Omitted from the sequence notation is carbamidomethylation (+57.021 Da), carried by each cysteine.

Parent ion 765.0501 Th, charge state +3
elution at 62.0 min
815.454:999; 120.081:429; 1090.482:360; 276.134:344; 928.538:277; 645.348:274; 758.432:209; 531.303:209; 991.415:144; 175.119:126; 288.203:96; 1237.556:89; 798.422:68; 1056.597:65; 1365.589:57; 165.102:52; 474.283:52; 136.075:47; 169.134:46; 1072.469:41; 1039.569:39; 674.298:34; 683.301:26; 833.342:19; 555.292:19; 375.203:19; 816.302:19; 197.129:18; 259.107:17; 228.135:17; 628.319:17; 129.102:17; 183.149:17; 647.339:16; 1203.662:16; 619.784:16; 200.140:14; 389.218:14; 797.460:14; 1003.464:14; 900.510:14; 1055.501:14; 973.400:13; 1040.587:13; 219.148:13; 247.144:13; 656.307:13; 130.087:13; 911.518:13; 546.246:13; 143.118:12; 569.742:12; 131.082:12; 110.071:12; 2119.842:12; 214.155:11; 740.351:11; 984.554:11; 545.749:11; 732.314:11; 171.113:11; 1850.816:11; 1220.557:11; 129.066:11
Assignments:
| m/z | ion |
|---|---|
| 175.119 | y1 +R |
| 288.203 | y2 +L |
| 474.283 | y3 +W |
| 531.303 | y4 +G |
| 645.348 | y5 +N |
| 758.432 | y6 +L |
| 815.454 | y7 +G |
| 928.538 | y8 +I |
| 1056.597 | y9 +Q |
| 1203.662 | y10 +F |
| 991.415 | b10 |
| 1090.482 | b11 +V |
| 545.749 | b11²⁺ |
| 1237.556 | b12 +F |
| 683.301 | b13²⁺ +Q |
| 628.319 | y5-NH3 |
| 798.422 | y7-NH3 |
| 911.518 | y8-NH3 |
| 1039.569 | y9-NH3 |
| 973.400 | b10-H2O |
| 1072.469 | b11-H2O |
| 131.082 | a2 |
| 143.118 | int IG-CO |
| 171.113 | int IG |
| 200.140 | int LN-CO |
| 219.148 | int VF-CO |
| 228.135 | int LN |
| 247.144 | int VF |
| 276.134 | int FQ |
| 375.203 | int VFQ |
| 389.218 | int FQI |
| 110.071 | immonium H |
| 120.081 | immonium F |
| 136.075 | immonium Y |
| 546.246 | b11²⁺ iso1 |
Hits:
1. SATGGHYTTDVFQIGLNGWLR, 0.99
Formula: C103H153N29O31
Theoretical neutral mass: 2292.1287 Da
Backbone bonds with an ion: 11 of 20
From protein: Ubiquitin carboxyl-terminal hydrolase 10 (USP10, Q14694)
Species: Homo sapiens
Measured neutral mass: 2292.128 Da

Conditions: The specimen is from Homo sapiens. Frag. method: HCD.